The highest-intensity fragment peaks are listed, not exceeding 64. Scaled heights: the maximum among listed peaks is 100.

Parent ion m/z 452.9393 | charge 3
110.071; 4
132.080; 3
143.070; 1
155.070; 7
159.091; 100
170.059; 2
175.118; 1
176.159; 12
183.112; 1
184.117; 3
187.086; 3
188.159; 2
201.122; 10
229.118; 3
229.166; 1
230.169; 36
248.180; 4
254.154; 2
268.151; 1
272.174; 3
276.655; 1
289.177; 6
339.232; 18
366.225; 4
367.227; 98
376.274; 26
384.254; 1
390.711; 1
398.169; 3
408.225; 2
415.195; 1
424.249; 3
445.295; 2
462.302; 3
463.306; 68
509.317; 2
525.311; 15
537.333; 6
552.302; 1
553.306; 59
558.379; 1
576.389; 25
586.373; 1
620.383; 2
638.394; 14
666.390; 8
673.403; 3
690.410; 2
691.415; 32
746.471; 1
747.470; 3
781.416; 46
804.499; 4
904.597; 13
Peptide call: (tmt)-HWLDLSK(tmt) (99%)
PTMs: a TMT 6/10/11-plex tag on the N-terminus and a TMT 6/10/11-plex tag on K7 | Elemental formula: C58[13C]8H103N13[15N]2O15 | Precursor error: -0.5 ppm | Share of listed intensity explained: 86% | Bond coverage: 6 of 6 | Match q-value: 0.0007 | Protein: FERM domain-containing protein (NEMVEDRAFT_v1g126053, A7SPH7) | Position in protein: 67-73 | Measured neutral mass: 1355.796 Da
What each peak is:
110.071; 4 [imm(H)]
132.080; 3 [none]
143.070; 1 [none]
155.070; 7 [none]
159.091; 100 [imm(W)]
170.059; 2 [none]
175.118; 1 [none]
176.159; 12 [none]
183.112; 1 [internal LS-H2O]
184.117; 3 [b1 2+]
187.086; 3 [none]
188.159; 2 [none]
201.122; 10 [internal LS]
229.118; 3 [internal LD]
229.166; 1 [none]
230.169; 36 [tag ion]
248.180; 4 [none]
254.154; 2 [none]
268.151; 1 [b2-H2O 2+]
272.174; 3 [none]
276.655; 1 [none]
289.177; 6 [none]
339.232; 18 [a1]
366.225; 4 [none]
367.227; 98 [b1]
376.274; 26 [y1]
384.254; 1 [none]
390.711; 1 [none]
398.169; 3 [none]
408.225; 2 [none]
415.195; 1 [internal WLD]
424.249; 3 [none]
445.295; 2 [y2-H2O]
462.302; 3 [none]
463.306; 68 [y2]
509.317; 2 [none]
525.311; 15 [a2]
537.333; 6 [none]
552.302; 1 [none]
553.306; 59 [b2]
558.379; 1 [y3-H2O]
576.389; 25 [y3]
586.373; 1 [none]
620.383; 2 [none]
638.394; 14 [a3]
666.390; 8 [b3]
673.403; 3 [y4-H2O]
690.410; 2 [none]
691.415; 32 [y4]
746.471; 1 [none]
747.470; 3 [none]
781.416; 46 [b4]
804.499; 4 [y5]
904.597; 13 [none]

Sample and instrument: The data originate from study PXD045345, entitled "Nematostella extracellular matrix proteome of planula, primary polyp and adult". The sample comes from Nematostella vectensis. Sample conditions: material: decellularized mesoglea (extracellular matrix). The peptides come from proteins digested with trypsin. These spectra were measured on Q Exactive.